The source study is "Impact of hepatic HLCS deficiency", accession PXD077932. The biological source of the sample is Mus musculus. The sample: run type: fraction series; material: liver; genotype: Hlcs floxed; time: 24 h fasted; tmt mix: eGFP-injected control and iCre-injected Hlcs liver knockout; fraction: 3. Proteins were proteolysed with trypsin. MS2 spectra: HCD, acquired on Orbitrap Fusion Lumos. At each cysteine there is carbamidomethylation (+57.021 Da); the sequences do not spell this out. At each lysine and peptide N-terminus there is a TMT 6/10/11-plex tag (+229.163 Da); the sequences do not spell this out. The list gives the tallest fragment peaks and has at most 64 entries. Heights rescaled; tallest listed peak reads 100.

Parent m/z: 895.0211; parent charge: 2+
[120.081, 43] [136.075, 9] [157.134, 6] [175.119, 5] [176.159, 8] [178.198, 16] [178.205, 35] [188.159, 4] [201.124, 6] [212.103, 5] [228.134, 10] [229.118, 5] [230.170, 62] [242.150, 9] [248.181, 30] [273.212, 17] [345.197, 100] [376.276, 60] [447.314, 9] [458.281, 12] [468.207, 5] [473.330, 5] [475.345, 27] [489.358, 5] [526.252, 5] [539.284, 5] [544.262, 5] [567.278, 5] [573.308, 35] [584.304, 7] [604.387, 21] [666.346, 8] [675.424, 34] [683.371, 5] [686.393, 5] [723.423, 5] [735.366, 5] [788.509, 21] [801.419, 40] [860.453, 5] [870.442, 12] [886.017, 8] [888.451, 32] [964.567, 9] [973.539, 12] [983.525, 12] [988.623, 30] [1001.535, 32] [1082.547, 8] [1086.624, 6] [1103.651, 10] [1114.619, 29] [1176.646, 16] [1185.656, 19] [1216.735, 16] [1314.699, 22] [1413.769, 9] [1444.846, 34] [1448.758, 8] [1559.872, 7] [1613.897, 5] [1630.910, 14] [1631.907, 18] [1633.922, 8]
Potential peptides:
1. N(deam)LDLDSIIAEVK, 0.99
Precursor mass error: -0.5 ppm | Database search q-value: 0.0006 | Order not fixed by the main ion series: none
Explained peaks:
[120.081, 43] [?] [136.075, 9] [?] [157.134, 6] [?] [175.119, 5] [?] [176.159, 8] [?] [178.198, 16] [?] [178.205, 35] [?] [188.159, 4] [?] [201.124, 6] [SI internal] [212.103, 5] [?] [228.134, 10] [?] [229.118, 5] [LD internal] [230.170, 62] [tag ion] [242.150, 9] [?] [248.181, 30] [?] [273.212, 17] [?] [345.197, 100] [b1] [376.276, 60] [y1] [447.314, 9] [?] [458.281, 12] [b2] [468.207, 5] [?] [473.330, 5] [?] [475.345, 27] [y2] [489.358, 5] [?] [526.252, 5] [?] [539.284, 5] [?] [544.262, 5] [?] [567.278, 5] [?] [573.308, 35] [b3] [584.304, 7] [?] [604.387, 21] [y3] [666.346, 8] [?] [675.424, 34] [y4] [683.371, 5] [?] [686.393, 5] [b4] [723.423, 5] [?] [735.366, 5] [?] [788.509, 21] [y5] [801.419, 40] [b5] [860.453, 5] [a6] [870.442, 12] [b6-H2O] [886.017, 8] [prec-H2O 2+] [888.451, 32] [b6] [964.567, 9] [?] [973.539, 12] [a7] [983.525, 12] [b7-H2O] [988.623, 30] [y7] [1001.535, 32] [b7] [1082.547, 8] [?] [1086.624, 6] [y8-NH3] [1103.651, 10] [y8] [1114.619, 29] [b8] [1176.646, 16] [?] [1185.656, 19] [b9] [1216.735, 16] [y9] [1314.699, 22] [b10] [1413.769, 9] [b11] [1444.846, 34] [y11] [1448.758, 8] [?] [1559.872, 7] [?] [1613.897, 5] [?] [1630.910, 14] [?] [1631.907, 18] [?] [1633.922, 8] [?]